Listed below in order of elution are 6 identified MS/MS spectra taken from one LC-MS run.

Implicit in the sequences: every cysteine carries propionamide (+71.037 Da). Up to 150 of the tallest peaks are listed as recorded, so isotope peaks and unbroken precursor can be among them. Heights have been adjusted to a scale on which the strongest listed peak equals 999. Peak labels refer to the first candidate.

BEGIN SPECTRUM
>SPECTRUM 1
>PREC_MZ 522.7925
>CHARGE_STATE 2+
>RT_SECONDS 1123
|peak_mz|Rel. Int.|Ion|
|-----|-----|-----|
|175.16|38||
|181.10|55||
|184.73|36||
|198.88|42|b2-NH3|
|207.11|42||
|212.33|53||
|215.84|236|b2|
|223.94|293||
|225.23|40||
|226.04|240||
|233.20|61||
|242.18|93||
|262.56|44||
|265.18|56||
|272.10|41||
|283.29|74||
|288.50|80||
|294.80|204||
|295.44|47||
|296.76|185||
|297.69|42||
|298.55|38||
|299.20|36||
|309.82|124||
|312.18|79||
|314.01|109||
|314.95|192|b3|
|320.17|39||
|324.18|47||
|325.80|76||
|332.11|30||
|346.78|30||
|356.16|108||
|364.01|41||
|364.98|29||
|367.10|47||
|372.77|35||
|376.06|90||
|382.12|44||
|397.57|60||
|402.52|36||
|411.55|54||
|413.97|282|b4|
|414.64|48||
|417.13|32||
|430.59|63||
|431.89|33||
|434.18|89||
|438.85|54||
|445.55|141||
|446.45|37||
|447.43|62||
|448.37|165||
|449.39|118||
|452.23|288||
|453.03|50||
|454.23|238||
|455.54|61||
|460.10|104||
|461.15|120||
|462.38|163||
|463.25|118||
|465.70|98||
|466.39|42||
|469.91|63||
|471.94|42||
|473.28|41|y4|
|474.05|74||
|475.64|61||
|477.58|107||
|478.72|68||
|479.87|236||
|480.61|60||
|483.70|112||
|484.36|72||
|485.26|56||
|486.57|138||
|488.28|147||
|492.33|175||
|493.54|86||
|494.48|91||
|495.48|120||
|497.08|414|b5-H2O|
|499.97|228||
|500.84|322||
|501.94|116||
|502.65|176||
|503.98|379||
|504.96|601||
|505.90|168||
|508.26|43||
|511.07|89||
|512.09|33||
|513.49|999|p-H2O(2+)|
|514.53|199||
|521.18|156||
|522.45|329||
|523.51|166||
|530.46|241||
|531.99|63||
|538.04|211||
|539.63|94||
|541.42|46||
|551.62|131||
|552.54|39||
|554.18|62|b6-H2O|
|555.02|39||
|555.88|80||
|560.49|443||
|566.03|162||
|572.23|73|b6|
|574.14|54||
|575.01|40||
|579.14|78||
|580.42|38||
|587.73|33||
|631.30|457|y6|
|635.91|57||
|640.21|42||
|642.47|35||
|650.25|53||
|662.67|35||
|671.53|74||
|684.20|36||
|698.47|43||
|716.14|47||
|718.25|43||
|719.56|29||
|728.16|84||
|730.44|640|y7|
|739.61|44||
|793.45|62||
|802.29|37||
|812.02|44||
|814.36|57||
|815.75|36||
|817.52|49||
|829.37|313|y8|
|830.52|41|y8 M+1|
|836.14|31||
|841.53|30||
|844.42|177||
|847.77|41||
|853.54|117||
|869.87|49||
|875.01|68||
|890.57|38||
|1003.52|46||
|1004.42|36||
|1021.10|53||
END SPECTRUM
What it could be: {"SQVVTGNAIR": "very high"}
Molecular formula: C43H77N15O15; Mass error: -1.8 ppm; Explained intensity: 22%; Measured neutral mass: 1043.570 Da

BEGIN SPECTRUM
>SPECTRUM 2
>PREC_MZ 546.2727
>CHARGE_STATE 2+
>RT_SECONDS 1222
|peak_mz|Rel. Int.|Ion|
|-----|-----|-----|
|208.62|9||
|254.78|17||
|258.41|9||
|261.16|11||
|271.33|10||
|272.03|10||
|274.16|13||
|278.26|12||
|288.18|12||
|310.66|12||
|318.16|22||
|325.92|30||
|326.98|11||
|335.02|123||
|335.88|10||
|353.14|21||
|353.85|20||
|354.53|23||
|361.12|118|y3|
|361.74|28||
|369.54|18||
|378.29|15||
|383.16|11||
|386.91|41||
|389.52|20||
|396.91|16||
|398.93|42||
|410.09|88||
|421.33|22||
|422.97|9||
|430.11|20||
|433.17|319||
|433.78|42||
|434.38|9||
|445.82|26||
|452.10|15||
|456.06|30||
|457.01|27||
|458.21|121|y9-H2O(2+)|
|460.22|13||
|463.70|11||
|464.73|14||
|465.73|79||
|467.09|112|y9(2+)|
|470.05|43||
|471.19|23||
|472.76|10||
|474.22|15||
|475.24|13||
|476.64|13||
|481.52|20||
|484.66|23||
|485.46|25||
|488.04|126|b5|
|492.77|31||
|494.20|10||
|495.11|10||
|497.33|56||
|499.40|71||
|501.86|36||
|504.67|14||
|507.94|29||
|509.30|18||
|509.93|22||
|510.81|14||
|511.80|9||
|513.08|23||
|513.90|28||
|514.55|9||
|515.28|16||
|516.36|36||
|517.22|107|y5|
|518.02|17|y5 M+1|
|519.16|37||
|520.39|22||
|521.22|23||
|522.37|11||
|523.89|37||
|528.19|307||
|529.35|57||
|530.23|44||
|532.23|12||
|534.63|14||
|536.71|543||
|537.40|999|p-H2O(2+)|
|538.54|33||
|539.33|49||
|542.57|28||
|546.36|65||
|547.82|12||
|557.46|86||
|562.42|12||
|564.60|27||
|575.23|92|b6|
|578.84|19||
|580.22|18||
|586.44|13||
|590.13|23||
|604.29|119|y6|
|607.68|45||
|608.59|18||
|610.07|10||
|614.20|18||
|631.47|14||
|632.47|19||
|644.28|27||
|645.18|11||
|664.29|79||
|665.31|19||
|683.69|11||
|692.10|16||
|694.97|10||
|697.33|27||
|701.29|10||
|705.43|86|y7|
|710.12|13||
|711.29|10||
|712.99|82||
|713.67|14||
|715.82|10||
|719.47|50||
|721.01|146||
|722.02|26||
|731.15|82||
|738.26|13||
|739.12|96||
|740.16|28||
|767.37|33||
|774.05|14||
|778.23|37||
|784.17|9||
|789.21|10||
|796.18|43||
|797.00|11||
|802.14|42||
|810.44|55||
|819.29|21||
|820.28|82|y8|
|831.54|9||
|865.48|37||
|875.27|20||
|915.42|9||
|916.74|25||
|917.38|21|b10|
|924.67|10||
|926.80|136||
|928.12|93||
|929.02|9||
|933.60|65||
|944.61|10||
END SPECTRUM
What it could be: {"GTLDTSGVADR": "very high"}
Molecular formula: C43H74N14O19; Mass error: +4.9 ppm; Explained intensity: 29%; Measured neutral mass: 1090.531 Da

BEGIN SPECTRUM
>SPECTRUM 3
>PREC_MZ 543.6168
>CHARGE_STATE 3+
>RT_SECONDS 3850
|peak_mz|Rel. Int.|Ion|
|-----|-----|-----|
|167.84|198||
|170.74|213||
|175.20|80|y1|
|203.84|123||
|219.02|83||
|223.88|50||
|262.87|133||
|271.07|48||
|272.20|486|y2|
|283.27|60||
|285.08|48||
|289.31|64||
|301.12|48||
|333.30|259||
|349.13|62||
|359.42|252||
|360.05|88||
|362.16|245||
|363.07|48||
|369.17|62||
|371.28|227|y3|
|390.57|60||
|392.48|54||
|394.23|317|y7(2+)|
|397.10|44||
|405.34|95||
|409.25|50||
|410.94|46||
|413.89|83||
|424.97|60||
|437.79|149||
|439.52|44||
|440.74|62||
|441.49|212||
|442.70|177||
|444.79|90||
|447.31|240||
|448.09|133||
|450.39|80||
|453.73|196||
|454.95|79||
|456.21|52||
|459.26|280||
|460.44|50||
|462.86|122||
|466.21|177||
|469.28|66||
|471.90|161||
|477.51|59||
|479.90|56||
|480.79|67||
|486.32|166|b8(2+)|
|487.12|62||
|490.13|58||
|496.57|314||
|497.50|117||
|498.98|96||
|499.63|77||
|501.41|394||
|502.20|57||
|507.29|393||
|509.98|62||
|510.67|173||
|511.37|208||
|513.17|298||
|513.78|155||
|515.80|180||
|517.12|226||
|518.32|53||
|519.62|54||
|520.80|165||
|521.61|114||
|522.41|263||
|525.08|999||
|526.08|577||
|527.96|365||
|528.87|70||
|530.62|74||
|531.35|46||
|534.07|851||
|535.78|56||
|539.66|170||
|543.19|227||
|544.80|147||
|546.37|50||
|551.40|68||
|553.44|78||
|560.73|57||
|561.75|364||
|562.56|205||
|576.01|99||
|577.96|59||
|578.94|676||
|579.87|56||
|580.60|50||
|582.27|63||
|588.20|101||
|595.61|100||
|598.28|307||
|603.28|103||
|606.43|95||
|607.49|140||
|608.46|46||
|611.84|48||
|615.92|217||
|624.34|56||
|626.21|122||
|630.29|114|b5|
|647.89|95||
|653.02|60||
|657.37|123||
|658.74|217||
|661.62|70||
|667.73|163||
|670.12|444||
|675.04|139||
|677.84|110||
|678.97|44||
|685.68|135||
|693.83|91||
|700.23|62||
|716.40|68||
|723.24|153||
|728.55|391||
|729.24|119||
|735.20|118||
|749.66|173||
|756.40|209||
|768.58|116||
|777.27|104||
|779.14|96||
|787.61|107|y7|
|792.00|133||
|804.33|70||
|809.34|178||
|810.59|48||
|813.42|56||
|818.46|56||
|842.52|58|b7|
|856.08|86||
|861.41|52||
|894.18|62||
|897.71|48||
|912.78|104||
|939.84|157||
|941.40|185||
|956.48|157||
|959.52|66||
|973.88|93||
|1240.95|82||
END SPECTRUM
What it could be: {"CRPTTVLEDATVPR": "very high"}
Molecular formula: C68H117N21O23S; Mass error: -4.1 ppm; Explained intensity: 7%; Measured neutral mass: 1627.829 Da

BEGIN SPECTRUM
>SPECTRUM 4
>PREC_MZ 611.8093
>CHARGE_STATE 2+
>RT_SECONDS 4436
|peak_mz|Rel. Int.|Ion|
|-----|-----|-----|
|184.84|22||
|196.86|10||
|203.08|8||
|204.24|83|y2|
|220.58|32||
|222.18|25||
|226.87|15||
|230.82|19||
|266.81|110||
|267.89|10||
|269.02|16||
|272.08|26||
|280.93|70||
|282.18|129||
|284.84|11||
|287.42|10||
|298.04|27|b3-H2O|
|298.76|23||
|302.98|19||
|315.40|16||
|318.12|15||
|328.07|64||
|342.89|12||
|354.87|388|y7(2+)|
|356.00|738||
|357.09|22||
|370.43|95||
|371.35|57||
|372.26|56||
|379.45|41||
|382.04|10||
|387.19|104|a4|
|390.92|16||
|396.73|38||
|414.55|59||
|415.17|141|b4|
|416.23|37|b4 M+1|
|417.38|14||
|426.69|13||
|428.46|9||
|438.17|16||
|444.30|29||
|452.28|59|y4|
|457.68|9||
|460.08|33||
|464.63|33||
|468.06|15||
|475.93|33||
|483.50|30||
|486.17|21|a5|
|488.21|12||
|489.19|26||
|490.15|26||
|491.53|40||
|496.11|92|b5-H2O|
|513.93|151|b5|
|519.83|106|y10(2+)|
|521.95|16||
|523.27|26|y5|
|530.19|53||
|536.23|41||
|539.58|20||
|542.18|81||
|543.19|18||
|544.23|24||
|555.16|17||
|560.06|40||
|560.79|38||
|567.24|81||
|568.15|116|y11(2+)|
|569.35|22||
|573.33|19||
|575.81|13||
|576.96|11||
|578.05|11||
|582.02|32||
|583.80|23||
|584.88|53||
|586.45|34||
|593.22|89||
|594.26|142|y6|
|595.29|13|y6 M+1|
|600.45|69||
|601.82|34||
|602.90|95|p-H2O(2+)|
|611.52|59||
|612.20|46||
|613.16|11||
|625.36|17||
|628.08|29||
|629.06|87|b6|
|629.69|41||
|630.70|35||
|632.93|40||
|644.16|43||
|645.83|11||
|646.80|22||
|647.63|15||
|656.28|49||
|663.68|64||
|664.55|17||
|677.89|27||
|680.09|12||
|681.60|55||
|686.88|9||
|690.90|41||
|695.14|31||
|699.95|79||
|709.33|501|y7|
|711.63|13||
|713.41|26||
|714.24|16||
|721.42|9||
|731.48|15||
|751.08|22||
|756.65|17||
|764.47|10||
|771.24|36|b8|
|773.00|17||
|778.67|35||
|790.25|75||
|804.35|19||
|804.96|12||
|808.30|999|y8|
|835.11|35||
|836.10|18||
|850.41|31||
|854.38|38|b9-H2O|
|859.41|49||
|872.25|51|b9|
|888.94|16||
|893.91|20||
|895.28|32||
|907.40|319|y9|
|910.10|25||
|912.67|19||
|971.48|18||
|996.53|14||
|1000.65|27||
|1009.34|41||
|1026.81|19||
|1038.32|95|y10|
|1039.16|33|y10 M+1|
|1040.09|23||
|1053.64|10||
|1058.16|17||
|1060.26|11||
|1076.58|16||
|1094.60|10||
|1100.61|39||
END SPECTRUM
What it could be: {"SPMVVDAATFGK": "very high"}
Molecular formula: C54H87N13O17S; Mass error: -1.9 ppm; Explained intensity: 46%; Measured neutral mass: 1221.604 Da

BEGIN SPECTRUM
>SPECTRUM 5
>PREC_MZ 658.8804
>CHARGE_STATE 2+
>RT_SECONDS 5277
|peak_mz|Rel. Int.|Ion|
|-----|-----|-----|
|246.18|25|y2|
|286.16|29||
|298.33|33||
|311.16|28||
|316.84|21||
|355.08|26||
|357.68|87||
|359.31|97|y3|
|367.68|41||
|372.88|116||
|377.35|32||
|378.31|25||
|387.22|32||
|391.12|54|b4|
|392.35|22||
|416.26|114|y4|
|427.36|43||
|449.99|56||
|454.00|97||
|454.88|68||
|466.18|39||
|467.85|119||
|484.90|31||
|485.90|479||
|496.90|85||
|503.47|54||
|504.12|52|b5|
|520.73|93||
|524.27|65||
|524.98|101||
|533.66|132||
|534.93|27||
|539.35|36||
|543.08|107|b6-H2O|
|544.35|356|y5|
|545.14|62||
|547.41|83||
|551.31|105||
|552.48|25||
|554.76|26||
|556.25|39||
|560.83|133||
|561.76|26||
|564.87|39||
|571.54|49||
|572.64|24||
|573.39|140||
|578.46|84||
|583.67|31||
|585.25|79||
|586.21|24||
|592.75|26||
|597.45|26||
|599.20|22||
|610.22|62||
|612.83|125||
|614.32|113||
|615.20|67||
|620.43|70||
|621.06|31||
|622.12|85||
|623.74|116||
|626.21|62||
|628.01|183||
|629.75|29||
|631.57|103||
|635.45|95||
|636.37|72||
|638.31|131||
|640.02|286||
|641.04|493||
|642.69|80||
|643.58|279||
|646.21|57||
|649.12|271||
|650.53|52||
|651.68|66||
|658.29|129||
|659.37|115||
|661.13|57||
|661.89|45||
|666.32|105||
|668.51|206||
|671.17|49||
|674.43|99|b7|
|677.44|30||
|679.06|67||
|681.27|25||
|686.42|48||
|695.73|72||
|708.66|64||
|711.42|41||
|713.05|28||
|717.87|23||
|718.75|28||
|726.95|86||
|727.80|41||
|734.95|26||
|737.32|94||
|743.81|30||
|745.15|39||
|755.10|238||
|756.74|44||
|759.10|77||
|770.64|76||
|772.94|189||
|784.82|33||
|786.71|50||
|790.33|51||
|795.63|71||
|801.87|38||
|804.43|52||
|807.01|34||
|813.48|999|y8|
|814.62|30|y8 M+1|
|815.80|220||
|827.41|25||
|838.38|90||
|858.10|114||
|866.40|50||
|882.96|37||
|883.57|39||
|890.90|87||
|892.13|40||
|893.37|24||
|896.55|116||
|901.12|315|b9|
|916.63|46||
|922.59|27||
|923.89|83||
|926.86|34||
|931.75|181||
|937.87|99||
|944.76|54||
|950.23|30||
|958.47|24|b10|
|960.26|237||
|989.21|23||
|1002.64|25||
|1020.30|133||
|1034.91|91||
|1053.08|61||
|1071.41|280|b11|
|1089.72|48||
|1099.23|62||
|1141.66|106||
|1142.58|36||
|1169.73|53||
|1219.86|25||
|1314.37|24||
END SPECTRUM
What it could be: {"STTTIGLVQGLAR": "very high"}
Molecular formula: C56H101N17O19; Mass error: +0.2 ppm; Explained intensity: 19%; Measured neutral mass: 1315.746 Da

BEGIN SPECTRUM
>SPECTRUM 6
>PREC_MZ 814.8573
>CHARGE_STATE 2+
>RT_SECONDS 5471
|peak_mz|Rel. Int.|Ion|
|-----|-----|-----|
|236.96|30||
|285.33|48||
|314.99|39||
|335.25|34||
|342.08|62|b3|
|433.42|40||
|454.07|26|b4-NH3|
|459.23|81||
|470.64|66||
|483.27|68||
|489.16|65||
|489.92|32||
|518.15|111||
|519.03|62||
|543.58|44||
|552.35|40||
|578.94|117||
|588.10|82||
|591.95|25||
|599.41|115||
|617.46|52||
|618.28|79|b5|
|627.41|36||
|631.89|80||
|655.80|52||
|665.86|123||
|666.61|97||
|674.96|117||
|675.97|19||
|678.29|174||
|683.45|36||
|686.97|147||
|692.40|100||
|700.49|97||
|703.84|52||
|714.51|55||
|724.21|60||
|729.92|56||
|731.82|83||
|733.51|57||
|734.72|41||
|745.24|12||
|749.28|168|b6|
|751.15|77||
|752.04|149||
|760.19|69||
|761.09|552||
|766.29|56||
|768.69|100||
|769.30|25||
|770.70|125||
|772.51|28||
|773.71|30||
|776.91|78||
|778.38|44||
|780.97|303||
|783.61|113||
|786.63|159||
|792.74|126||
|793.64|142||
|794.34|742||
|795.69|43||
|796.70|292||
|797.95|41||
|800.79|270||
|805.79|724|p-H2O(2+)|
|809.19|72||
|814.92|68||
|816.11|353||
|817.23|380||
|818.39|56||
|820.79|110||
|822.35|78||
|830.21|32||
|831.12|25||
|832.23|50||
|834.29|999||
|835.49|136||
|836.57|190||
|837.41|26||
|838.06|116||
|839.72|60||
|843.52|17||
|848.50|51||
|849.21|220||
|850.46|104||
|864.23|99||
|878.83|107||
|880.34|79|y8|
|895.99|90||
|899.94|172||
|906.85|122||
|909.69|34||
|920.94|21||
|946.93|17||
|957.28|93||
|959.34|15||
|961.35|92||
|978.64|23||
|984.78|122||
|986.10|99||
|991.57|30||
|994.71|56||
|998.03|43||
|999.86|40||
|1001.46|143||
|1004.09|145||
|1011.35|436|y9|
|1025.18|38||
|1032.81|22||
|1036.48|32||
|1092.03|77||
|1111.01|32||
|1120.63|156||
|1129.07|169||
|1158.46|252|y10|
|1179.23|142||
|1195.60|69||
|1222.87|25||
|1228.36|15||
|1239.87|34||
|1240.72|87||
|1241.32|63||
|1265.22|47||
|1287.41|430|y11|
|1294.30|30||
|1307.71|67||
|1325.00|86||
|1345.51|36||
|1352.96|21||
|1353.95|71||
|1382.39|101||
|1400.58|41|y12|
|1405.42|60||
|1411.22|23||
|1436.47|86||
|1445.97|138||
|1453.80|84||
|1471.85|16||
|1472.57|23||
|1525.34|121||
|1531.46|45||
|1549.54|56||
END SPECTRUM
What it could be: {"NNIEFMVDSEDGMK": "high"}
Molecular formula: C67H105N17O26S2; Mass error: +8.7 ppm; Explained intensity: 15%; Measured neutral mass: 1627.700 Da

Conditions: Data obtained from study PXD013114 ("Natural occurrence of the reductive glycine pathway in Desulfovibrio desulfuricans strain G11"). Species: Desulfovibrio falkowii. Cell pellets sonicated; 10 µg protein on C18 Empore stage-tip, DTT reduction, alkylation, on-tip trypsin digestion; nanoLC (Magic C18AQ) with LTQ-Orbitrap XL, label-free. Recorded for this sample: strain: G11 (DSM 7057); material: cells; medium: heterotrophic (acetate/H2/CO2/sulphate); time: late exponential phase. Digestion enzyme: trypsin. Dissociation method: CID. Fragments were measured at unit resolution, so match them within 0.5 m/z.